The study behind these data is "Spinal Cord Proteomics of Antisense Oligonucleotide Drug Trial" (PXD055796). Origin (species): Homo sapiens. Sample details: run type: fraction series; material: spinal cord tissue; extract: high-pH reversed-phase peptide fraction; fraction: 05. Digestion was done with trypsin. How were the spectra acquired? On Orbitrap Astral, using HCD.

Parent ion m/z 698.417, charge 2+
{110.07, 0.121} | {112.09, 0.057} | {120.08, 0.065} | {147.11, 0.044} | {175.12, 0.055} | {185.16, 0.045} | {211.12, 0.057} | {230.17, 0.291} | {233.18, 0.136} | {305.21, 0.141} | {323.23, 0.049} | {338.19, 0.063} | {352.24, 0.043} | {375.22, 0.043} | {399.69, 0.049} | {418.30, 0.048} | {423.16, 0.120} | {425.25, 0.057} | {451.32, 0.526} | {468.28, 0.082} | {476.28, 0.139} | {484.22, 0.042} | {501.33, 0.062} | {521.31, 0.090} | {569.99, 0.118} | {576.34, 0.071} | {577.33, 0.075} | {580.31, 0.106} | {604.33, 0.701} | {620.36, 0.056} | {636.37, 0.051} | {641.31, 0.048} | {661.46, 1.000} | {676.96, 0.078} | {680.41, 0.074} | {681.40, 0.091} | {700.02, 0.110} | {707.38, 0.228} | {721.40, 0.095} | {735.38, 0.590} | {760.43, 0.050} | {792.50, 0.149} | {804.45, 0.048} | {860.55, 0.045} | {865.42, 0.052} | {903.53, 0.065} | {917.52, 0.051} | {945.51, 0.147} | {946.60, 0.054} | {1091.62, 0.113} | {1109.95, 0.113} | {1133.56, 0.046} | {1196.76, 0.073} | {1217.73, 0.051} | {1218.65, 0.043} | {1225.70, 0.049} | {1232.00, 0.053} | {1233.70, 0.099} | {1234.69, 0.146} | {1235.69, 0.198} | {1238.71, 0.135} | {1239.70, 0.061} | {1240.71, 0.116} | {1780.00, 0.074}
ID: [TMTpro]-GNQMPLK[TMTpro], probability 0.80
Neutral mass: 1394.819 Da
Peak annotations:
451.32 → y_1
661.46 → y_3
792.50 → y_4
476.28 → b_2
604.33 → b_3
735.38 → b_4
945.51 → b_6
903.53 → y_5-NH3
576.34 → a_3
707.38 → a_4
917.52 → a_6
305.21 → cleaved tag